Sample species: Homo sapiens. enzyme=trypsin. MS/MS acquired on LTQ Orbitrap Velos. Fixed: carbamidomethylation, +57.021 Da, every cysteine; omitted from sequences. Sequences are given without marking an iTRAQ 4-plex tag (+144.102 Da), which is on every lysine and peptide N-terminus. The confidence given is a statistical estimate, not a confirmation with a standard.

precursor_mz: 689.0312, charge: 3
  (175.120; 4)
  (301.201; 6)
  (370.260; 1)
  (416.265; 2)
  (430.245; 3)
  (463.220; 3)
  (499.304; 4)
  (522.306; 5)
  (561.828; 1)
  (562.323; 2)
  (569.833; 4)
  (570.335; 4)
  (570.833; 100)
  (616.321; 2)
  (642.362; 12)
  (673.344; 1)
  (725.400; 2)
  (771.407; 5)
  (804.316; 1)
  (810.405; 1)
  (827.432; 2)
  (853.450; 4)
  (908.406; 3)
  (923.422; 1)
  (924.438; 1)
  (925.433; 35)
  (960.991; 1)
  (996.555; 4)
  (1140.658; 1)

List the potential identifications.
RGEEGHDPKEPEQLR [firm, 99%]

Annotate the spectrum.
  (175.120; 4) [y1]
  (301.201; 6) [unknown]
  (370.260; 1) [int(PK)]
  (416.265; 2) [y3]
  (430.245; 3) [unknown]
  (463.220; 3) [b7++]
  (499.304; 4) [int(PKE)]
  (522.306; 5) [y7++]
  (561.828; 1) [y8-H2O++]
  (562.323; 2) [y8-NH3++]
  (569.833; 4) [unknown]
  (570.335; 4) [unknown]
  (570.833; 100) [y8++]
  (616.321; 2) [b4]
  (642.362; 12) [y5]
  (673.344; 1) [b5]
  (725.400; 2) [int(PKEPE)]
  (771.407; 5) [y6]
  (804.316; 1) [unknown]
  (810.405; 1) [b6]
  (827.432; 2) [unknown]
  (853.450; 4) [unknown]
  (908.406; 3) [b7-NH3]
  (923.422; 1) [unknown]
  (924.438; 1) [unknown]
  (925.433; 35) [b7]
  (960.991; 1) [unknown]
  (996.555; 4) [unknown]
  (1140.658; 1) [y8]